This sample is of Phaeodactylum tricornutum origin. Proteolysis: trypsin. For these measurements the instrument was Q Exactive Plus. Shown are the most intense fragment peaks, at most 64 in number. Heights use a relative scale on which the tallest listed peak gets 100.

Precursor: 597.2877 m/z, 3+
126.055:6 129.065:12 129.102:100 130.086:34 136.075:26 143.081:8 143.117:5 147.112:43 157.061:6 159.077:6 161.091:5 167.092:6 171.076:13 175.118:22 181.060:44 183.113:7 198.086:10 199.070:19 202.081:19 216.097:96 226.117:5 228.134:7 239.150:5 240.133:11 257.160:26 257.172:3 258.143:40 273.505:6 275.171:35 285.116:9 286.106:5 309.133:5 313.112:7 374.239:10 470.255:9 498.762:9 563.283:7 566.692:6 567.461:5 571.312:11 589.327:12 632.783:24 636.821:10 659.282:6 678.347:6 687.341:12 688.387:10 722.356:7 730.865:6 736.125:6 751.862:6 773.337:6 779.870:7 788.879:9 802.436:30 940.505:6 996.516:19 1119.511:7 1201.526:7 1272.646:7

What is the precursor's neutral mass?
1788.841 Da = 3 × (m/z − 1.00728).

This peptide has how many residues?
16 residues long.

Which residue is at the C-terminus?
K, lysine.

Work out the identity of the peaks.
y1 147.112
y2 275.171
y3 374.239
y5 589.327
y6 688.387
y7 802.436
y8^2 470.255
y9 996.516
y9^2 498.762
y10^2 563.283
y11 1272.646
y11^2 636.821
y12^2 687.341
y13^2 730.865
b2 216.097
b11 1201.526
y1-H2O 129.102
y1-NH3 130.086
y2-H2O 257.160
y2-NH3 258.143
y5-H2O 571.312
y12-H2O^2 678.347
y13-NH3^2 722.356
b2-H2O 198.086
b2-NH3 199.070
b3-NH3 313.112
internal NS 202.081
internal QV 228.134

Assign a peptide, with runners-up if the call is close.
SQNSTFEGHNVSQVQK
Confidence: firm, 99%

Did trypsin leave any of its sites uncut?
It has none.

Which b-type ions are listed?
b2 and b11.

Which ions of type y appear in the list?
y1, y2, y3, y5, y6, y7, y8, y9, y10, y11, y12 and y13.